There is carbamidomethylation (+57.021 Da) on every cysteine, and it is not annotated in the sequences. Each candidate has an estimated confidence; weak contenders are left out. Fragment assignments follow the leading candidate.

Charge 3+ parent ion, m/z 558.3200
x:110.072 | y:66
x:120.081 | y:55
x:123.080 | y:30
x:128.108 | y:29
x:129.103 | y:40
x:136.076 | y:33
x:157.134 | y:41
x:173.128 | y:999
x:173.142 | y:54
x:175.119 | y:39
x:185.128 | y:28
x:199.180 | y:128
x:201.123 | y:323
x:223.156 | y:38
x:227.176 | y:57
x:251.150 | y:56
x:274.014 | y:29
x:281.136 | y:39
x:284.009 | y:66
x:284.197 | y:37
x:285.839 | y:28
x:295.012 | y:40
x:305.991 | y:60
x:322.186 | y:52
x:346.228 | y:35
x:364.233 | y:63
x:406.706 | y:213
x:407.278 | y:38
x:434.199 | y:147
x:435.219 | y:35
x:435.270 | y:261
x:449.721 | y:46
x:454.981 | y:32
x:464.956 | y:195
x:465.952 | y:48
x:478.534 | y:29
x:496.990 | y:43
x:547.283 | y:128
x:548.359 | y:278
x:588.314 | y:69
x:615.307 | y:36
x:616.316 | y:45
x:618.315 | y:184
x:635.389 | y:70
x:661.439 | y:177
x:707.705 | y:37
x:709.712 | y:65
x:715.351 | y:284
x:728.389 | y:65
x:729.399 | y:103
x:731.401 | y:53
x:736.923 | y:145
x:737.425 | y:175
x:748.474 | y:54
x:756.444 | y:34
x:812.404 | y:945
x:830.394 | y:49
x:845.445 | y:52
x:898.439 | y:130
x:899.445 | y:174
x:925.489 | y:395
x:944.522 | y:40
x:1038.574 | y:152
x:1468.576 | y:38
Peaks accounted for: y_1 +R 175.119 | y_5 715.351 | y_6 +P 812.404 | y_6^2+ 406.706 | y_7 +L 925.489 | y_8 +I 1038.574 | y_12^2+ 736.923 | b_2 +TV 201.123 | b_6 635.389 | b_7 +I 748.474 | a_2 173.128 | LA-28 internal 157.134 | LA internal 185.128 | IL-28 internal 199.180 | LH-28 internal 223.156 | IL internal 227.176 | LH internal 251.150 | VLA internal 284.197 | ALH internal 322.186 | LHI internal 364.233 | LALH internal 435.270 | Imm-H 110.072 | y_12^2+ isotope 737.425
Likeliest peptide: TVLALHILPPEQWR (secure, 99%)
Chemical formula: C79H125N21O19; Calculated mass: 1671.9461 Da; Error: -4.7 ppm; Share of listed intensity explained: 61%; Bonds covered: 6 of 13; From protein: E3 ubiquitin-protein ligase UBR4 (UBR4, Q5T4S7); Location: 5039-5052; Taxon: Homo sapiens; Observed mass: 1671.938 Da

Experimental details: The sample comes from Homo sapiens. Ion dissociation was performed by HCD.